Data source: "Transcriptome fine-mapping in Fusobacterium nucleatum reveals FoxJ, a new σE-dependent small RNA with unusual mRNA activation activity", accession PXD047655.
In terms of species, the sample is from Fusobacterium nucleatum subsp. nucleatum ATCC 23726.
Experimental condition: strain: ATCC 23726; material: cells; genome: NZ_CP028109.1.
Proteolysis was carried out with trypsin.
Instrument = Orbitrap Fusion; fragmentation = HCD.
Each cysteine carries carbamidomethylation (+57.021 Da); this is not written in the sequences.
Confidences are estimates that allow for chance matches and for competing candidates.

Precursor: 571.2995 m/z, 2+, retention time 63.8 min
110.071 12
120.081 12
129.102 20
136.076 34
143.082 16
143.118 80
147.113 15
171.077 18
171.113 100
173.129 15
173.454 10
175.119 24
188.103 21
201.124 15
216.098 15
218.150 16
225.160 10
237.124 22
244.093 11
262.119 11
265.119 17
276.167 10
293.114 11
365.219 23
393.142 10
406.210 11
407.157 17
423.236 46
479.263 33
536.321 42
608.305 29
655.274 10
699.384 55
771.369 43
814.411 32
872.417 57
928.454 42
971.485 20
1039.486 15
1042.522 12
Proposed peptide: VAVTYENFAK
Match probability: 99%
Mods: none | Formula: C53H80N12O16 | Mass error: +2.6 ppm | Cleavages seen: 9 of 9 | Organism: Fusobacterium nucleatum | Neutral mass: 1140.584 Da
Annotated peaks:
* 120.081 = imm(F)
* 129.102 = y1-H2O
* 136.076 = imm(Y)
* 143.118 = a2
* 147.113 = y1
* 171.113 = b2
* 201.124 = y2-NH3
* 218.150 = y2
* 237.124 = int TY-CO
* 244.093 = int EN
* 262.119 = int NF
* 265.119 = int TY
* 293.114 = int YE
* 365.219 = y3
* 407.157 = int YEN
* 479.263 = y4
* 608.305 = y5
* 771.369 = y6
* 872.417 = y7
* 971.485 = y8
* 1042.522 = y9
Further peaks fit a co-eluting peptide: NTNDYIFTR [z=2] - y1 175.119, b2 216.098, y2 276.167, y3 423.236, y4 536.321, y5 699.384, y6 814.411, y7 928.454